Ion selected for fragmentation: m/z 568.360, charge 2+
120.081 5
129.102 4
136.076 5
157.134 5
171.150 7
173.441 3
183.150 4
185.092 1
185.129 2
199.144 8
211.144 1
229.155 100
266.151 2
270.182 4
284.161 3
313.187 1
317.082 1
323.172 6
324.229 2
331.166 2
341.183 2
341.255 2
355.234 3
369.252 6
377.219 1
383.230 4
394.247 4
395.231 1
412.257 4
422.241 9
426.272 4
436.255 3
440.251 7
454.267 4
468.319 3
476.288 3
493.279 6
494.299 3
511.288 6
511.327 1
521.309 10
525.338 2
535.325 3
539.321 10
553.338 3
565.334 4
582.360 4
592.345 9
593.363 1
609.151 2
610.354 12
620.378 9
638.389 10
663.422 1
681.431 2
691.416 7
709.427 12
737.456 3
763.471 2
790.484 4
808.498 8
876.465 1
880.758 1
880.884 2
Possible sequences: {"VVVGPSVVAVPL": "99%"}
Elemental formula: C54H94N12O14
Explained intensity: 56%
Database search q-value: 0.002
Taxon: Bos taurus
Measured neutral mass: 1134.705 Da
Identified fragments:
229.16 → y2
199.14 → b2
355.23 → b4
539.32 → b6
638.39 → b7
737.46 → b8
808.50 → b9
211.14 → y2-H2O
763.47 → y8-H2O
521.31 → b6-H2O
620.38 → b7-H2O
790.48 → b9-H2O
171.15 → a2
511.33 → a6
185.09 → int(PS)
266.15 → int(PSV-H2O)
270.18 → int(VVA)
284.16 → int(PSV)
341.18 → int(VGPS)
369.25 → int(VVAV)
383.23 → int(PSVV)
454.27 → int(PSVVA)
553.34 → int(PSVVAV)

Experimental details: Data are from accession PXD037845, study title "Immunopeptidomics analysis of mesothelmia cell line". Source organism: Homo sapiens. The peptides went into the measurement without being digested by a protease. For these measurements the instrument was Orbitrap Fusion.